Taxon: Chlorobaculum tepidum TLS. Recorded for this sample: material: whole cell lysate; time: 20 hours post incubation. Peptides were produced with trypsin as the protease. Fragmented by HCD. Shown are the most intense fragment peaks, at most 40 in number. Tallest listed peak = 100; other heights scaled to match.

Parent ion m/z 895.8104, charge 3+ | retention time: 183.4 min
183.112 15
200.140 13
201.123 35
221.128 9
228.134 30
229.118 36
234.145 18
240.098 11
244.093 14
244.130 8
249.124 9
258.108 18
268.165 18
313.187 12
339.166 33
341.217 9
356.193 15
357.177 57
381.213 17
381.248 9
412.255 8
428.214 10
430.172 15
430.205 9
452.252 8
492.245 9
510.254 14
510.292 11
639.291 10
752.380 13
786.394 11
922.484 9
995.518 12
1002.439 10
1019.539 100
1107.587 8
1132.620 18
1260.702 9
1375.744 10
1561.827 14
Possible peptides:
1) VEQVQLAINEWDKLPGILEEFSK (99%)
PTMs: none
Calculated monoisotopic mass: 2684.4061 Da
Precursor mass error: +1.2 ppm
Explained intensity: 88%
Backbone bonds with an ion: 13 of 22
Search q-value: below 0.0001
Protein match: Heterodisulfide reductase, subunit A/hydrogenase, delta subunit, putative (CT0867, Q8KE25)
Location: 715-737
Protein's organism: Chlorobaculum tepidum
Neutral mass: 2684.409 Da
Stretches of unproven order: V1-E2, V4-E10, G16-I17, S22-K23
Marked peaks:
  234.145 y2
  381.213 y3
  510.254 y4
  639.291 y5
  752.380 y6
  922.484 y8
  1019.539 y9
  1132.620 y10
  1260.702 y11
  1375.744 y12
  1561.827 y13
  229.118 b2
  357.177 b3
  492.245 y4-H2O
  339.166 b3-H2O
  201.123 a2
  200.140 int QV-CO
  228.134 int QV
  240.098 int EQ-H2O
  244.093 int NE
  244.130 int DK
  258.108 int EQ
  268.165 int LPG
  313.187 int QLA
  341.217 int VQL
  356.193 int QVQ
  381.248 int LPGI
  412.255 int VQLA
  428.214 int AINE
  430.172 int NEW
  430.205 int WDK
  510.292 int PGILE